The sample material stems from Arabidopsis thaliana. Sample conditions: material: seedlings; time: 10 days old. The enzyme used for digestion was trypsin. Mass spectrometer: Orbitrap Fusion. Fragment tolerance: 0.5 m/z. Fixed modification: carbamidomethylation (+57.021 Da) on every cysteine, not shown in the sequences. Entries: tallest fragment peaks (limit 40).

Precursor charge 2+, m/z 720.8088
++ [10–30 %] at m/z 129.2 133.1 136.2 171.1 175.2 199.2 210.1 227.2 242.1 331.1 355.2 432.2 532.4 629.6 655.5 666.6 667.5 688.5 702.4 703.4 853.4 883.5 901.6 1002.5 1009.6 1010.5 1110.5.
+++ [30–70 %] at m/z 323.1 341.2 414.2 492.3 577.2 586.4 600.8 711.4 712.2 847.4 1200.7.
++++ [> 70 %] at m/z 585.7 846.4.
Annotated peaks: 846.4 y(7); 847.4 y(7) iso1; 414.2 b(4)-H2O; 577.2 b(5)-H2O; 712.2 precursor-H2O 2+; 492.3 y(4); 331.1 b(3); 432.2 b(4); 1009.6 y(8); 136.2 Y immonium; 171.1 b(2); 133.1 y(1); 1110.5 y(9); 1010.5 y(8) iso1
Peptide matches: {"[Delta:H(2)C(2)]-SGCTYPEKPDFN": 0.85}
Theoretical neutral mass: 1439.6027 Da
Precursor error: +0.2 ppm
Share of listed intensity explained: 40%
Bond coverage: 6 of 11
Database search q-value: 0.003
Observed mass: 1439.603 Da